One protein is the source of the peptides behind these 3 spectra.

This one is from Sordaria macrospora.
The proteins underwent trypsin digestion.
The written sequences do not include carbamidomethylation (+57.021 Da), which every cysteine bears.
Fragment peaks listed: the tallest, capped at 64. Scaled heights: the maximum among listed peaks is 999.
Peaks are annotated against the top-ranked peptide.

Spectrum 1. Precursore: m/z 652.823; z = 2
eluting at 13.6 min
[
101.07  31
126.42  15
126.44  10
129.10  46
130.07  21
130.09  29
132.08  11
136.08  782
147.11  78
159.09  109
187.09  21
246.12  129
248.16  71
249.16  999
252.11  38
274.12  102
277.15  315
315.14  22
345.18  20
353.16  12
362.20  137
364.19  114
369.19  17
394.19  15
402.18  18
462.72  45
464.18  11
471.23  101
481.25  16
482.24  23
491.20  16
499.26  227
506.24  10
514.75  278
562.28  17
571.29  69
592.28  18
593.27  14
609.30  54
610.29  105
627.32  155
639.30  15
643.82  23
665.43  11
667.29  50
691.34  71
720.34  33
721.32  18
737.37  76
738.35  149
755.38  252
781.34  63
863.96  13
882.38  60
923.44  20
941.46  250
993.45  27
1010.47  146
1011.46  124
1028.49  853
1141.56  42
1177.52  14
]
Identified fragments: 147.11 -> y1, 248.16 -> y2, 362.20 -> y3, 499.26 -> y4, 627.32 -> y5, 755.38 -> y6, 941.46 -> y7, 471.23 -> y7++, 1028.49 -> y8, 514.75 -> y8++, 571.29 -> y9++, 277.15 -> b2, 364.19 -> b3, 129.10 -> y1-H2O, 130.09 -> y1-NH3, 345.18 -> y3-NH3, 481.25 -> y4-H2O, 482.24 -> y4-NH3, 610.29 -> y5-NH3, 737.37 -> y6-H2O, 738.35 -> y6-NH3, 369.19 -> y6-H2O++, 923.44 -> y7-H2O, 462.72 -> y7-NH3++, 1010.47 -> y8-H2O, 1011.46 -> y8-NH3, 506.24 -> y8-NH3++, 562.28 -> y9-H2O++, 249.16 -> a2, 643.82 -> prec-H2O++, 246.12 -> SW-CO internal, 252.11 -> HN internal, 274.12 -> SW internal, 315.14 -> WQ internal, 353.16 -> HNT internal, 394.19 -> QQH internal, 402.18 -> SWQ internal, 101.07 -> immonium Q, 136.08 -> immonium Y, 159.09 -> immonium W
Top hit: YLSWQQHNTK - 99%

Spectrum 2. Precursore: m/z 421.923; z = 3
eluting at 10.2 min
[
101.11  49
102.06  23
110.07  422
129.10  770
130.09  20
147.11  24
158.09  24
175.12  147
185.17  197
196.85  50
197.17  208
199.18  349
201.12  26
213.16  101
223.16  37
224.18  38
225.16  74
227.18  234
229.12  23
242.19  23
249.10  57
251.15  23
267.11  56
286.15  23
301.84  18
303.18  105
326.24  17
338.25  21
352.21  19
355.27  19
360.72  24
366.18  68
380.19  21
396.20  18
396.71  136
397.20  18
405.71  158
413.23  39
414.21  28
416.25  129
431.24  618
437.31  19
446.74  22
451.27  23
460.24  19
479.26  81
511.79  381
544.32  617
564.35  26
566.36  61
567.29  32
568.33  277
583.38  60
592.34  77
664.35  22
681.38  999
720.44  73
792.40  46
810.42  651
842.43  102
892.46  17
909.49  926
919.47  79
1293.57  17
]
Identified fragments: 175.12 -> y1, 303.18 -> y2, 431.24 -> y3, 544.32 -> y4, 681.38 -> y5, 810.42 -> y6, 405.71 -> y6++, 909.49 -> y7, 511.79 -> y8++, 568.33 -> y9++, 242.19 -> b2, 355.27 -> b3, 583.38 -> b5, 720.44 -> b6, 360.72 -> b6++, 158.09 -> y1-NH3, 286.15 -> y2-NH3, 413.23 -> y3-H2O, 414.21 -> y3-NH3, 664.35 -> y5-NH3, 396.71 -> y6-H2O++, 892.46 -> y7-NH3, 446.74 -> y7-NH3++, 224.18 -> b2-H2O, 225.16 -> b2-NH3, 338.25 -> b3-NH3, 437.31 -> b4-NH3, 566.36 -> b5-NH3, 352.21 -> b6-NH3++, 101.11 -> a1, 416.25 -> prec-NH3+++, 185.17 -> IV-CO internal, 199.18 -> LI-CO internal, 201.12 -> VE-CO internal, 213.16 -> IV internal, 223.16 -> HI-CO internal, 227.18 -> LI internal, 229.12 -> VE internal, 249.10 -> EH-H2O internal, 251.15 -> HI internal, 267.11 -> EH internal, 326.24 -> LIV internal, 366.18 -> VEH internal, 380.19 -> EHI internal, 479.26 -> IVEH internal, 102.06 -> immonium E, 110.07 -> immonium H
Top hit: KLIVEHIQQR - 99%

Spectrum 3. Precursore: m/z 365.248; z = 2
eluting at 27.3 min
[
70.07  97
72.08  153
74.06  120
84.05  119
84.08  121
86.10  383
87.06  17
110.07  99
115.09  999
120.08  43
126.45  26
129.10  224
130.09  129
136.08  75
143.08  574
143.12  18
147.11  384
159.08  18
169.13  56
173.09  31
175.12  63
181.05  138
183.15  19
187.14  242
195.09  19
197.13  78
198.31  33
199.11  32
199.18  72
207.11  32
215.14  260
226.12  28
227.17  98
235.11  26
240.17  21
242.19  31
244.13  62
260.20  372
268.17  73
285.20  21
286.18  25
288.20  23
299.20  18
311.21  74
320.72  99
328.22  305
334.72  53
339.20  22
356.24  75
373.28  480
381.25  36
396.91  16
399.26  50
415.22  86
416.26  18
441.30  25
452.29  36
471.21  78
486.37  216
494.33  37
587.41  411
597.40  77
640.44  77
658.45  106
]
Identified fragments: 147.11 -> y1, 260.20 -> y2, 373.28 -> y3, 486.37 -> y4, 587.41 -> y5, 658.45 -> y6, 143.08 -> b2, 244.13 -> b3, 129.10 -> y1-H2O, 130.09 -> y1-NH3, 242.19 -> y2-H2O, 285.20 -> y5-H2O++, 640.44 -> y6-H2O, 320.72 -> y6-H2O++, 226.12 -> b3-H2O, 339.20 -> b4-H2O, 452.29 -> b5-H2O, 115.09 -> a2, 356.24 -> prec-H2O++, 173.09 -> AT internal, 187.14 -> TI-CO internal, 197.13 -> TI-H2O internal, 199.18 -> IL-CO internal, 215.14 -> TI internal, 227.17 -> IL internal, 268.17 -> ATI-H2O internal, 286.18 -> ATI internal, 328.22 -> TIL internal, 399.26 -> ATIL internal, 441.30 -> TILL internal, 74.06 -> immonium T, 84.08 -> immonium K-NH3, 86.10 -> immonium L/I
Top hit: AATILLK - 99%

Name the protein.
6-phosphofructo-2-kinase domain-containing protein (SMACR_02421, A0A8S8ZI60).

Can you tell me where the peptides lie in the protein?
YLSWQQHNTK (180-189), AATILLK (230-236), KLIVEHIQQR (322-331).

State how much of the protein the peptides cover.
Coverage = 27/687 residues = 4%.